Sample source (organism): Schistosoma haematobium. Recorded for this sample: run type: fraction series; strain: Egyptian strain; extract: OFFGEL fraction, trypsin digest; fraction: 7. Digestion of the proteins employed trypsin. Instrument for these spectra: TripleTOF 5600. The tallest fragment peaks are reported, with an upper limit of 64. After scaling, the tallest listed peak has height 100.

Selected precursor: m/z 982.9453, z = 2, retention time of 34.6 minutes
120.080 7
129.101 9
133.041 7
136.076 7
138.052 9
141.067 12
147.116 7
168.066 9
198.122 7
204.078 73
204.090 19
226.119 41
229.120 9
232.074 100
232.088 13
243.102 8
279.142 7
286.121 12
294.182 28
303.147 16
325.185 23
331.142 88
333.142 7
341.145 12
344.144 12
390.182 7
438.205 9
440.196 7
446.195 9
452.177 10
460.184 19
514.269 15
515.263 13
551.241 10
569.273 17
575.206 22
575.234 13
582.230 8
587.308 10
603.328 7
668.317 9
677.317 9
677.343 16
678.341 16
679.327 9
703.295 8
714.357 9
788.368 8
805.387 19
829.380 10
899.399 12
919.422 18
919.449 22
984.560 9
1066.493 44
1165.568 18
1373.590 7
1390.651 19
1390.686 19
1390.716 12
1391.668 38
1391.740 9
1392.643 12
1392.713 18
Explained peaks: y2 at 294.182, y4 at 514.269, y5 at 677.317, y6 at 805.387, y7 at 919.422, y8 at 1066.493, y9 at 1165.568, y11 at 1390.686, b2 at 232.074, b3 at 331.142, b4 at 460.184, b5 at 575.206, b8 at 899.399, y1-H2O at 129.101, y6-NH3 at 788.368, a1 at 133.041, a2 at 204.078, a3 at 303.147, int PQ-CO at 198.122, int PQ at 226.119, int VE at 229.120, int PQV at 325.185, int DPQ at 341.145, int VED at 344.144, int PQVFNQ at 714.357, immonium F at 120.080, immonium Y at 136.076
Plausible peptides:
#1 C(+57.02)AVEDPQVFNQYGYFK (firm, 99%)
PTMs: carbamidomethylation on C1 | Chemical formula: C90H125N21O27S | Calculated monoisotopic mass: 1963.8774 Da | Cleavages seen: 11 of 15 | Observed mass: 1963.876 Da | Termini: one end was not made by the enzyme | Order not shown by the fragments: C1-A2, P6-Q7, G13-Y14, F15-K16